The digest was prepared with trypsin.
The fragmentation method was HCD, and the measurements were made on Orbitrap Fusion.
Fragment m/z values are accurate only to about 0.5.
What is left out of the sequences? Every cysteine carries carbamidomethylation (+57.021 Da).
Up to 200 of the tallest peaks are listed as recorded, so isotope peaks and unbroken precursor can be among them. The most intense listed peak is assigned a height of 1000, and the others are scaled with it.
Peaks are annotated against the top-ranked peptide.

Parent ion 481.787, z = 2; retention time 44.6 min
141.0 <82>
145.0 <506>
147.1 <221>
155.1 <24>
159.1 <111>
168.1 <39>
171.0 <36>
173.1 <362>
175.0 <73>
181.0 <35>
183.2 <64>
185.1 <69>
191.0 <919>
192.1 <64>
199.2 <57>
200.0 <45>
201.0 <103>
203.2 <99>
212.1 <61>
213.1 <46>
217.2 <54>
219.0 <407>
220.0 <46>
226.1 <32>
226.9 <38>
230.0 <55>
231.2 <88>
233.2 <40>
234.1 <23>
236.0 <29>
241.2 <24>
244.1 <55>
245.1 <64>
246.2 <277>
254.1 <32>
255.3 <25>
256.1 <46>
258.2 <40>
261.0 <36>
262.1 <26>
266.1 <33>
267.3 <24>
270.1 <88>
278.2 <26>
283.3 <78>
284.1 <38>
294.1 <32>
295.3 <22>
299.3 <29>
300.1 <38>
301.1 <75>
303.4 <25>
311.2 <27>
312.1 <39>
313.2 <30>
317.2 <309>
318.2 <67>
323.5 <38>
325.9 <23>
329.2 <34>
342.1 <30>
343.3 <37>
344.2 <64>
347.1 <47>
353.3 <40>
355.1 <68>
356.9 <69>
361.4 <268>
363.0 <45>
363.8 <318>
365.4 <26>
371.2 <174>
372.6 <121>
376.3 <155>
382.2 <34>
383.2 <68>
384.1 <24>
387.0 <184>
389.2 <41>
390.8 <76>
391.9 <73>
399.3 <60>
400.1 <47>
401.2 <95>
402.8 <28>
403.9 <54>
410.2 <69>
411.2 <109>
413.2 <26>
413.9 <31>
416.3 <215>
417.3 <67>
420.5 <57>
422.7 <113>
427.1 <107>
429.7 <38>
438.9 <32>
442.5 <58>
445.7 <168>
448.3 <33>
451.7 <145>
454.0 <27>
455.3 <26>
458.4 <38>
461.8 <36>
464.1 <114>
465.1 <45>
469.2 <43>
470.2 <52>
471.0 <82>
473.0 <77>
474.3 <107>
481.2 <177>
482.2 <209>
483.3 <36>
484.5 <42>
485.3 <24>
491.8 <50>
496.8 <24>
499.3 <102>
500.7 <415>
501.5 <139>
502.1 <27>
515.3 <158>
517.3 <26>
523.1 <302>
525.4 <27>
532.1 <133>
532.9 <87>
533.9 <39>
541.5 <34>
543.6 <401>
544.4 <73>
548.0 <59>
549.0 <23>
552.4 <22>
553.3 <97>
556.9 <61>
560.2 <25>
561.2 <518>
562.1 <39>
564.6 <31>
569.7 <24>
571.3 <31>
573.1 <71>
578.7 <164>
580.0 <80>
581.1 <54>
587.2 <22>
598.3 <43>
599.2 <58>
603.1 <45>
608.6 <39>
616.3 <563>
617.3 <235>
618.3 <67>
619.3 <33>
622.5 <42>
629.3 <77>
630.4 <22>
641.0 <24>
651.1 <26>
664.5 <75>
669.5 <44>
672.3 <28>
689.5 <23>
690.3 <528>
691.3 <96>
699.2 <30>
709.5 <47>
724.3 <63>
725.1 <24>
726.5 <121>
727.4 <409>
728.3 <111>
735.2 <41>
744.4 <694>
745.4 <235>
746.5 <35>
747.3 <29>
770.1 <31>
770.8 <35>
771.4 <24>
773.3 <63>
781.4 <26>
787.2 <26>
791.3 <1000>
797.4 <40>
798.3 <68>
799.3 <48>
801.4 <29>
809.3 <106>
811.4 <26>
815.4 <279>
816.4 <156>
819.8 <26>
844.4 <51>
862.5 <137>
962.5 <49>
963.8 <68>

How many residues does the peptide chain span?
Its length is 9 residues.

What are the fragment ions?
- y1, 147.1
- a2, 191.0
- b2-H2O, 201.0
- b2, 219.0
- y2, 246.2
- y3, 317.2
- b3-H2O, 329.2
- b3, 347.1
- y4, 416.3
- y4 isotope, 417.3
- y5, 515.3
- y6, 616.3
- y6 isotope, 617.3
- b6-NH3, 629.3
- b6-NH3 isotope, 630.4
- y7-H2O, 726.5
- y7, 744.4
- y7 isotope, 745.4
- y8, 815.4

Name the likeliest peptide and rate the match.
FAQTVVAVK, probability 99%

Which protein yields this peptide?
Copper amine oxidase domain protein (HMPREF0389_01546, D6GTV7), residues 172 to 180.

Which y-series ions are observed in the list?
y1, y2, y3, y4, y5, y6, y7 and y8.

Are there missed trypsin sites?
No site was missed.